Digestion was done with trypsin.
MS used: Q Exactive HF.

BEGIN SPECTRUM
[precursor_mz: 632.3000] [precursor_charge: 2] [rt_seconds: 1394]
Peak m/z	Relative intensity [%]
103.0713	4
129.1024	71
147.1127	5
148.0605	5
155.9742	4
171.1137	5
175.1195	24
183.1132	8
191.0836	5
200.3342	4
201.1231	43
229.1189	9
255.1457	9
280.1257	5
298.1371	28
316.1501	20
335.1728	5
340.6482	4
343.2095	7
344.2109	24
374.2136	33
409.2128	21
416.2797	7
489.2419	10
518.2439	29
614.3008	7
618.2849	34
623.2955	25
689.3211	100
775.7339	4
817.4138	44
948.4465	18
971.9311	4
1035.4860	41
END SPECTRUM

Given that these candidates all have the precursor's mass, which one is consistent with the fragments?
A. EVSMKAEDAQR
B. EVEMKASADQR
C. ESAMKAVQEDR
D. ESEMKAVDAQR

Choice A (EVSMKAEDAQR). Matched fragment ions of the b and y series: 12 for A, 5 for B, 2 for C and 3 for D.

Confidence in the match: fairly high
Peak annotations:
- y1, 175.1195
- a2, 201.1231
- b2, 229.1189
- b3-H2O, 298.1371
- b3, 316.1501
- y3, 374.2136
- y7 2+, 409.2128
- y4, 489.2419
- y9 2+, 518.2439
- y5, 618.2849
- parent-H2O 2+, 623.2955
- y6, 689.3211
- y7, 817.4138
- y8, 948.4465
- y9, 1035.4860